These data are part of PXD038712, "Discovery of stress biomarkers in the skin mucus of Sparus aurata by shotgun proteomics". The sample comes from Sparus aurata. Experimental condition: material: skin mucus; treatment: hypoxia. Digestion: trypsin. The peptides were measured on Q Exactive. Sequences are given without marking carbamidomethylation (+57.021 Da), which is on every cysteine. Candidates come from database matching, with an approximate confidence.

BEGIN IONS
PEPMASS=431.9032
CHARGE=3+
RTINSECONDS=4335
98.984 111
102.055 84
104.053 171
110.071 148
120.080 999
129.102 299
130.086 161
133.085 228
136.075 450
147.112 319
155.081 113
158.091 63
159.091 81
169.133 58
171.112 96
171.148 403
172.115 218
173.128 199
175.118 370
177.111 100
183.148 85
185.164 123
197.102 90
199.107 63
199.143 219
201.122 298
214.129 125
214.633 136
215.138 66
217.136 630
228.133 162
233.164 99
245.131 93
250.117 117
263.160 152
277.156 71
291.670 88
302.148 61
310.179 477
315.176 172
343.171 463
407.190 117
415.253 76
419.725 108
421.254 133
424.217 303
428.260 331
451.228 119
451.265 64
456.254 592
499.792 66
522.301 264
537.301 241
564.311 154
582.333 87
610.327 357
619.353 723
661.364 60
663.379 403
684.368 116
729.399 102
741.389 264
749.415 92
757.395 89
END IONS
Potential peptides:
- GRELPGFINYK 0.99
PTMs: none; Chemical formula: C60H92N16O16; Monoisotopic mass: 1292.6877 Da; Share of listed intensity explained: 47%; Bonds covered: 8 of 10; Measured neutral mass: 1292.688 Da; Order not shown by the fragments: G1-R2, N9-Y10
Peak assignments: 120.080 [immonium F], 456.254 [b4], 343.171 [b3], 136.075 [immonium Y], 610.327 [b6], 428.260 [a4], 147.112 [y1], 424.217 [y3], 129.102 [y1-H2O], 741.389 [y6], 537.301 [y4], 315.176 [a3], 228.133 [internal IN], 130.086 [y1-NH3], 214.129 [b2], 407.190 [y3-NH3], 684.368 [y5], 155.081 [internal PG], 419.725 [y7 2+], 729.399 [a7], 197.102 [b2-NH3], 757.395 [b7], 582.333 [a6], 102.055 [immonium E], 277.156 [b5 2+], 302.148 [internal PGF]